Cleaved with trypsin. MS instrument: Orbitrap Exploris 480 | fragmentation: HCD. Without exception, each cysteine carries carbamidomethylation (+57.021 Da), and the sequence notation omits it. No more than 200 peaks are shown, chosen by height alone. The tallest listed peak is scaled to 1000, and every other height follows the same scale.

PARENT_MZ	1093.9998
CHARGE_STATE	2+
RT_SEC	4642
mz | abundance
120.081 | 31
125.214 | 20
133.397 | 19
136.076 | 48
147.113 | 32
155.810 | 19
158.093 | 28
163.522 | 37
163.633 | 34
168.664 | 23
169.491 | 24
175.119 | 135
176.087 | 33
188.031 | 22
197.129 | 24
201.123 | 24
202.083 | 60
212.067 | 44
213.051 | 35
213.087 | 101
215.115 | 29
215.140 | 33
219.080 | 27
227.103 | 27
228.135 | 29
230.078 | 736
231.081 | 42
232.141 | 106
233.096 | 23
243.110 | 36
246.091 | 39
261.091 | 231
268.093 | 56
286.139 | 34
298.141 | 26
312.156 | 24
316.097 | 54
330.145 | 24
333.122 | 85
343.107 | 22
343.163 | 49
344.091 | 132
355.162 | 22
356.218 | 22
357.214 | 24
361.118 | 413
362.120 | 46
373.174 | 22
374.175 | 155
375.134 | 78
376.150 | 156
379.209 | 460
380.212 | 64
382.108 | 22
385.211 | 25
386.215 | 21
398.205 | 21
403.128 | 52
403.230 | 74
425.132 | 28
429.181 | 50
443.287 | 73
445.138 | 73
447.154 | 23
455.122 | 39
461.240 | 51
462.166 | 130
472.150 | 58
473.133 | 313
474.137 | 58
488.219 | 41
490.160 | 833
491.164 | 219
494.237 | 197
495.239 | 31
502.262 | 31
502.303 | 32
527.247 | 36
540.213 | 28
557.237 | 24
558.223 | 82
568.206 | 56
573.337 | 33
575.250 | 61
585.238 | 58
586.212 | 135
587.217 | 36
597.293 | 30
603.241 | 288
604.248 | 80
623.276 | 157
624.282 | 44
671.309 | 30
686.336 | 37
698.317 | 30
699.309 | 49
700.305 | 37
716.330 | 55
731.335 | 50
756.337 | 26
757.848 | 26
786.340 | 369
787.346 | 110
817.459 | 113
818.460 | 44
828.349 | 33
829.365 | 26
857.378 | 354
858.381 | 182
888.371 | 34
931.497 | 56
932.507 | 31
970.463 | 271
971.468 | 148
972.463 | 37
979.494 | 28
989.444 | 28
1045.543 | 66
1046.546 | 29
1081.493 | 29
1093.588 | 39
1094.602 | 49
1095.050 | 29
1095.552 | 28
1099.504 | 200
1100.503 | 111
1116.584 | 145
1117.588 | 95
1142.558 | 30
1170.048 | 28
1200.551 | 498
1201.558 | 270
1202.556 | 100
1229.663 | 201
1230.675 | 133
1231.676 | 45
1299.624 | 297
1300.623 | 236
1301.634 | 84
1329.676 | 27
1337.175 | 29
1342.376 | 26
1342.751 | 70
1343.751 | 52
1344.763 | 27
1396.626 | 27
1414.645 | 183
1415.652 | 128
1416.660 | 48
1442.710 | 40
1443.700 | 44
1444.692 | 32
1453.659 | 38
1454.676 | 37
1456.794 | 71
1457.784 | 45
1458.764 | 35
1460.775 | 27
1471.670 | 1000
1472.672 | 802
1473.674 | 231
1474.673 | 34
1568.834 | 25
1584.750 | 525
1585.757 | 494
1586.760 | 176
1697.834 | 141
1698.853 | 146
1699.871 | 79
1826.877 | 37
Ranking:
#1 DNMEILGDVTELAYEDFGR | very strong
Modified residues: none
Chemical formula: C94H143N23O35S
Calculated mass: 2185.9838 Da
Bond coverage: 17 of 18
Neutral mass: 2185.985 Da
Peak identities: 120.081 (Imm-F), 136.076 (Imm-Y), 158.093 (y1-NH3), 175.119 (y1), 201.123 (internal VT), 202.083 (a2), 212.067 (b2-H2O), 213.051 (b2-NH3), 215.115 (y2-NH3), 230.078 (b2), 231.081 (b2 iso1), 232.141 (y2), 233.096 (internal ME-CO), 246.091 (internal NM), 261.091 (internal ME), 286.139 (internal LGD), 333.122 (a3), 343.107 (b3-H2O), 344.091 (b3-NH3), 356.218 (internal EIL), 361.118 (b3), 362.120 (b3 iso1), 373.174 (internal GDVT), 374.175 (internal MEI), 375.134 (internal NME), 379.209 (y3), 380.212 (y3 iso1), 385.211 (internal LGDV), 462.166 (a4), 472.150 (b4-H2O), 473.133 (b4-NH3), 474.137 (b4-NH3 iso1), 488.219 (internal NMEI), 490.160 (b4), 491.164 (b4 iso1), 494.237 (y4), 495.239 (y4 iso1), 575.250 (a5), 585.238 (b5-H2O), 586.212 (b5-NH3), 587.217 (b5-NH3 iso1), 603.241 (b5), 604.248 (b5 iso1), 623.276 (y5), 624.282 (y5 iso1), 698.317 (b6-H2O), 699.309 (b6-NH3), 716.330 (b6), 786.340 (y6), 787.346 (y6 iso1), 857.378 (y7), 858.381 (y7 iso1), 888.371 (b8), 970.463 (y8), 971.468 (y8 iso1), 972.463 (y8 iso2), 1081.493 (y9-H2O), 1099.504 (y9), 1100.503 (y9 iso1), 1200.551 (y10), 1201.558 (y10 iso1), 1202.556 (y10 iso2), 1299.624 (y11), 1300.623 (y11 iso1), 1301.634 (y11 iso2), 1396.626 (y12-H2O), 1414.645 (y12), 1415.652 (y12 iso1), 1416.660 (y12 iso2), 1453.659 (y13-H2O), 1471.670 (y13), 1472.672 (y13 iso1), 1473.674 (y13 iso2), 1474.673 (y13 iso3), 1584.750 (y14), 1585.757 (y14 iso1), 1586.760 (y14 iso2), 1697.834 (y15), 1826.877 (y16)